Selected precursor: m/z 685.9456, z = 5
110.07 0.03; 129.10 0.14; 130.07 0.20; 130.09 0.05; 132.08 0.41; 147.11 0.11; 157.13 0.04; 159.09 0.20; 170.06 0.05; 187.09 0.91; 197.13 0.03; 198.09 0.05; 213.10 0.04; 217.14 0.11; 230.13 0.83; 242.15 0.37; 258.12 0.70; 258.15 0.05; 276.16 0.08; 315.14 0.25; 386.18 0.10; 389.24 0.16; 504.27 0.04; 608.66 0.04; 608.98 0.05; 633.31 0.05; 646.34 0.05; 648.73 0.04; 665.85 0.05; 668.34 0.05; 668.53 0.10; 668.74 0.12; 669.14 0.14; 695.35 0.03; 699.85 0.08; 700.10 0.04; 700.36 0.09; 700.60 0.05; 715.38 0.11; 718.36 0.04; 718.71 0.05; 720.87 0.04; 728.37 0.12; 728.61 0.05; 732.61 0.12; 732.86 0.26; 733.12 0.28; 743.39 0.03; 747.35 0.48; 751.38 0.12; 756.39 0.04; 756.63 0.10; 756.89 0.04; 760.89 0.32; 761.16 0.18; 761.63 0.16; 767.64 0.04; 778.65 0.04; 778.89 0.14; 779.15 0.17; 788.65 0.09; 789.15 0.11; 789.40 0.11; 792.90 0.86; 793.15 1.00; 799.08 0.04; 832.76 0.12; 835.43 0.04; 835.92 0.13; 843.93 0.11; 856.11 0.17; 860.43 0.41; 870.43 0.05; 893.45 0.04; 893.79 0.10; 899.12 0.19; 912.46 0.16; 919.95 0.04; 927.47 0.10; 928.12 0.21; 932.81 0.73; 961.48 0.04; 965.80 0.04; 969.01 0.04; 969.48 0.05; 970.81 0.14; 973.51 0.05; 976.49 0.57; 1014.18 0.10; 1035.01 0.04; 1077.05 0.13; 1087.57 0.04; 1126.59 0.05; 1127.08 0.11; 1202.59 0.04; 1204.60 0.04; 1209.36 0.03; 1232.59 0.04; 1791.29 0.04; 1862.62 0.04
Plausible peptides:
1. AWGAIMTEADKVSELHQEVKN(deam)NLLNEDLEK [probable, 95%]
Modifications: deamidation on N21
Calculated mass: 3424.6821 Da
Precursor error: +2.8 ppm
Backbone bonds with an ion: 24 of 29
Protein's organism: Homo sapiens
Precursor neutral mass: 3424.692 Da
Identified fragments: 110.07: immonium H, 129.10: y1-H2O+, 130.07: y2-NH3++, 130.09: y1-NH3+, 147.11: y1+, 159.09: immonium W, 230.13: a2+, 242.15: int. GAI, 258.12: b2+, 258.15: y2-H2O+, 276.16: y2+, 315.14: b3+, 386.18: b4+, 389.24: y3+, 504.27: y4+, 633.31: y5+, 646.34: y16+++, 665.85: y11++, 715.38: y12++, 718.36: y18+++, 747.35: y6+, 751.38: y19+++, 792.90: b15-H2O++, 835.43: y14-NH3++, 843.93: y14++, 856.11: y22+++, 860.43: y7+, 870.43: b16++, 893.79: b24+++, 899.12: y23+++, 912.46: y15++, 932.81: y24+++, 969.01: y16++, 973.51: y8+, 976.49: y25+++, 1014.18: y26+++, 1077.05: y18++, 1087.57: y9+, 1126.59: y19++, 1127.08: y19++ iso1, 1202.59: y10+

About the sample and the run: The biological source of the sample is Homo sapiens. Proteins were subjected to digestion with trypsin. Note that fragmentation was by HCD.